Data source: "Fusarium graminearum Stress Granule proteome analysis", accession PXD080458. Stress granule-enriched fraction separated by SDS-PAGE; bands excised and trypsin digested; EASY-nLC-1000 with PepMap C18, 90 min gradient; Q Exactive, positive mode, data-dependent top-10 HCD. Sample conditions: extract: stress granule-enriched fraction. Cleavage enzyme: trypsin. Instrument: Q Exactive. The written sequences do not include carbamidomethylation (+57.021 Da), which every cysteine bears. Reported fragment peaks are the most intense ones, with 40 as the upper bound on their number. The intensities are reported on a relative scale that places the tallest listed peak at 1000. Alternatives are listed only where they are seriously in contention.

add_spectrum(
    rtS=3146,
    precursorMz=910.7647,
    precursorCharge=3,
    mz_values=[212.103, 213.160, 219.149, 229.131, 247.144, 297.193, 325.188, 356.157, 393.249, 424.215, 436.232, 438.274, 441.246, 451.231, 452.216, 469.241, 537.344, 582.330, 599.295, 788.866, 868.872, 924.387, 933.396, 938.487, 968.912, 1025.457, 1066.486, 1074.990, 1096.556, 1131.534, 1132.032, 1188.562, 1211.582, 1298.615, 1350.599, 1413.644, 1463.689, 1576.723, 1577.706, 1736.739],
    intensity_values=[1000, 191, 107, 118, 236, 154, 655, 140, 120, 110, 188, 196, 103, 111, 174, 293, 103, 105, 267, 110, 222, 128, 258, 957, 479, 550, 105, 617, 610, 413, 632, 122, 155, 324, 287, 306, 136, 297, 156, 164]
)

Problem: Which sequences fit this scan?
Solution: GSPNIIVLAECYDSDGTPNKYNFR, 0.99

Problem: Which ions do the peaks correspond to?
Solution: 436.232 [y(3)+], 599.295 [y(4)+], 938.487 [y(7)+], 1096.556 [y(9)+], 1211.582 [y(10)+], 1298.615 [y(11)+], 1413.644 [y(12)+], 1736.739 [y(14)+], 868.872 [y(14)++], 933.396 [y(15)++], 968.912 [y(16)++], 1025.457 [y(17)++], 1074.990 [y(18)++], 1131.534 [y(19)++], 356.157 [b(4)+], 469.241 [b(5)+], 582.330 [b(6)+], 924.387 [y(15)-H2O++], 451.231 [b(5)-H2O+], 452.216 [b(5)-NH3+], 441.246 [a(5)+], 212.103 [PN internal], 213.160 [IV internal], 325.188 [PNI internal], 438.274 [PNII internal], 537.344 [PNIIV internal], 1132.032 [y(19)++ isotope]

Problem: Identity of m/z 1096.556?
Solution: The ion observed at m/z 1096.556 is y(9)+. It represents the last 9 residues (GTPNKYNFR), charge 1+.